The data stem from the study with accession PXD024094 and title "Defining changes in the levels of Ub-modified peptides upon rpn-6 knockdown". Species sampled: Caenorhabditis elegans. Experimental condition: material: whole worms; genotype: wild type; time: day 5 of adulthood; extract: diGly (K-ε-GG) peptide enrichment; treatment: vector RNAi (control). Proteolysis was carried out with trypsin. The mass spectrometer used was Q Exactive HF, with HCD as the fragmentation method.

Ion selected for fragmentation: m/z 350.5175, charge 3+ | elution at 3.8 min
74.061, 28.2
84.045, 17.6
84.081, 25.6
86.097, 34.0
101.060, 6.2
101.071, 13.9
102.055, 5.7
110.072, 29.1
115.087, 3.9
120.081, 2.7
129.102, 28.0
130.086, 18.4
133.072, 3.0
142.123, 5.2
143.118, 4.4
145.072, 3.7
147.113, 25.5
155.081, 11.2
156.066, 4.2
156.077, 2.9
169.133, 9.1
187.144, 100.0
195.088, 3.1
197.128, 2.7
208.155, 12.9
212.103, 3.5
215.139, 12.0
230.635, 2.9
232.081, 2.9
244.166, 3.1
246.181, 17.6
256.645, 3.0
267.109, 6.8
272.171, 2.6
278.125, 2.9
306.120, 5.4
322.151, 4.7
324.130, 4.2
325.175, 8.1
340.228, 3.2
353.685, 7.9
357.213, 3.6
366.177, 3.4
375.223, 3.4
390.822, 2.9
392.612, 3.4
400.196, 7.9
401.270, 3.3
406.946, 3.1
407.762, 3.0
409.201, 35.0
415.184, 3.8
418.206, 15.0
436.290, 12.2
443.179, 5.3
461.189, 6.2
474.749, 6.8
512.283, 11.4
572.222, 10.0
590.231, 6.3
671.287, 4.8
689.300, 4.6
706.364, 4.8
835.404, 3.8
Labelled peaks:
* 147.113 = y1
* 74.061 = y1²⁺
* 246.181 = y2
* 375.223 = y3
* 512.283 = y4
* 256.645 = y4²⁺
* 325.175 = y5²⁺
* 706.364 = y6
* 353.685 = y6²⁺
* 835.404 = y7
* 418.206 = y7²⁺
* 474.749 = y8²⁺
* 215.139 = b2
* 129.102 = y1-H2O
* 130.086 = y1-NH3
* 357.213 = y3-H2O
* 409.201 = y7-H2O²⁺
* 197.128 = b2-H2O
* 187.144 = a2
* 195.088 = internal GH
* 267.109 = internal HE
* 306.120 = internal EGH-H2O
* 324.130 = internal EGH
* 366.177 = internal HEV
* 461.189 = internal EGHH
* 84.045 = imm. E-H2O
* 84.081 = imm. K-NH3
* 86.097 = imm. L/I
* 102.055 = imm. E
* 110.072 = imm. H
ID: TIEGHHEVK - very strong, 99%
Calculated monoisotopic mass: 1048.5302 Da
Precursor error: +0.5 ppm
Intensity explained: 73%
Backbone bonds with an ion: 8 of 8
Organism: Caenorhabditis elegans
Termini: one end was not made by the enzyme
Residues the ladder does not order: none